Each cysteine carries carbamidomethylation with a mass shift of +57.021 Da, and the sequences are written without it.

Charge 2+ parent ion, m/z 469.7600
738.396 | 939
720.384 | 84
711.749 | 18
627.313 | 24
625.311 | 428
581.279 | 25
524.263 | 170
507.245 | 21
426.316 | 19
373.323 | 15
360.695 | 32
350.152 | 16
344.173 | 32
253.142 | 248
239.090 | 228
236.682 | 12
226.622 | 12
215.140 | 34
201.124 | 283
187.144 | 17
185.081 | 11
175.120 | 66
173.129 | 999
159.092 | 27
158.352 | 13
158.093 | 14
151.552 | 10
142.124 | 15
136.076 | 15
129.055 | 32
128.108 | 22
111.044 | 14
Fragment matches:
  175.120 y(1) +R
  524.263 y(3) +YW
  625.311 y(4) +T
  738.396 y(5) +L
  201.124 b(2) +SI
  158.093 y(1)-NH3
  344.173 y(2)-NH3
  720.384 y(5)-H2O
  360.695 y(5)-H2O++
  173.129 a(2)
  187.144 LT-CO internal
  215.140 LT internal
  350.152 YW internal
  136.076 Imm-Y
  159.092 Imm-W
Top hit: SILTYWR
ID confidence: confident, 98%
Theoretical neutral mass: 937.5022 Da; Error: +3.5 ppm; Bond coverage: 4 of 6; Species: Homo sapiens

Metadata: This sample is of Homo sapiens origin. The proteins underwent trypsin digestion. The experiment used HCD for fragmentation.